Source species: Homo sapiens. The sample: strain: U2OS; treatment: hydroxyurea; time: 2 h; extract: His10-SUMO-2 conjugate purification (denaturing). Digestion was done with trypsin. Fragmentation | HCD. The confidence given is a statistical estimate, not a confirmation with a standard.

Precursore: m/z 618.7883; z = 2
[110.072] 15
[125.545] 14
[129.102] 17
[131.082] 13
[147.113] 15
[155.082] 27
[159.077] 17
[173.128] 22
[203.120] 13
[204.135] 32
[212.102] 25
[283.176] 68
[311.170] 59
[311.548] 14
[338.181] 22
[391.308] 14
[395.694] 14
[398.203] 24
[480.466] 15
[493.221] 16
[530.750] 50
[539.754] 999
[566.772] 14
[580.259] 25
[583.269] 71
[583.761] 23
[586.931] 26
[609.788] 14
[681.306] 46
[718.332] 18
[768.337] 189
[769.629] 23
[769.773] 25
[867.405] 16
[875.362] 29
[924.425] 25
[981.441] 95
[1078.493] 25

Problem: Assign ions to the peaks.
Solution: {"y1": 147.11, "y2": 204.14, "y5": 493.22, "y6": 580.26, "y7": 681.31, "y8": 768.34, "y9": 867.41, "y10": 924.43, "y11": 981.44, "y12": 1078.49, "y12++": 539.75, "y13++": 583.27, "b2": 159.08, "y1-H2O": 129.10, "y12-H2O++": 530.75, "a2": 131.08, "precursor-H2O++": 609.79, "internal-PG": 155.08, "internal-PGG": 212.10, "internal-PGGV": 311.17, "internal-PGGVS": 398.20}

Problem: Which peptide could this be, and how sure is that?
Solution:
1. ASPGGVSTSSSDGK 99%

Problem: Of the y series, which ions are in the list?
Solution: y1, y2, y5, y6, y7, y8, y9, y10, y11, y12 and y13.